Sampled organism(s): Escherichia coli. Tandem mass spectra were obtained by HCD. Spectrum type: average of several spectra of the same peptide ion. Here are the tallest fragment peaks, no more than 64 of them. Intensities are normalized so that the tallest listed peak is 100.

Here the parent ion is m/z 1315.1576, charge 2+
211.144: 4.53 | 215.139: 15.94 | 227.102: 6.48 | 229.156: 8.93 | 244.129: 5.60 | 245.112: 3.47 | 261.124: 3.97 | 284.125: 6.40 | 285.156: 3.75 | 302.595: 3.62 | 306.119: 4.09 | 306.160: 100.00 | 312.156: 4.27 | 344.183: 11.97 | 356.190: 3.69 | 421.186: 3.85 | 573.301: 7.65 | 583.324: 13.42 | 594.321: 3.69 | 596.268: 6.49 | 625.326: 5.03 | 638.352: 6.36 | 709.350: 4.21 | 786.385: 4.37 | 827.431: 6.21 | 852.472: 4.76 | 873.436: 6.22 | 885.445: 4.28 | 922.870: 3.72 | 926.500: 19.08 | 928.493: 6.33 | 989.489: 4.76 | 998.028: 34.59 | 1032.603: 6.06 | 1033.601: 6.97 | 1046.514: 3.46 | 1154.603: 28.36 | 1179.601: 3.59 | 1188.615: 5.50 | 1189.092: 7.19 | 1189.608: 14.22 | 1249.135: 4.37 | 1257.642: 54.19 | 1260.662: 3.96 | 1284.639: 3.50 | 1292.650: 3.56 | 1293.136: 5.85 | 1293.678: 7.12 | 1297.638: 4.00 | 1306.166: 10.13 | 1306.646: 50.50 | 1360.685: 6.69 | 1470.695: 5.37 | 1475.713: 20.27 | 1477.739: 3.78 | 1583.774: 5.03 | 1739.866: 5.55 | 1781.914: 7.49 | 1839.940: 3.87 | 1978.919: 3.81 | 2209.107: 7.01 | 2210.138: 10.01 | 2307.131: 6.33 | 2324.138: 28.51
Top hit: N(deam)GVFTDRVGVLSNDFFVNLLDMR (0.99)
Formula: C117H181N31O36S
Protein match: Catalase-peroxidase (katG, P13029)
Order not fixed by the main ion series: G2-V3, F4-D6, R7-V8, G9-V10, S12-N13, F15-L20, M22-R23
Fragment annotation: 306.160 (y2), 1257.642 (y22^2), 1306.646 (precursor-17^2), 998.028 (y17^2), 2324.138 (b21), 1154.603 (y9), 1475.713 (b14), 1306.166 (precursor-18^2), 2210.138 (b20 iso1), 2209.107 (b20), 1360.685 (b13), 2307.131 (b21-17), 244.129 (a3), 1739.866 (y15), 1470.695 (y12), 1583.774 (y13), 1249.135 (y22-17^2), 421.186 (y3), 1179.601 (y20^2), 1046.514 (b10)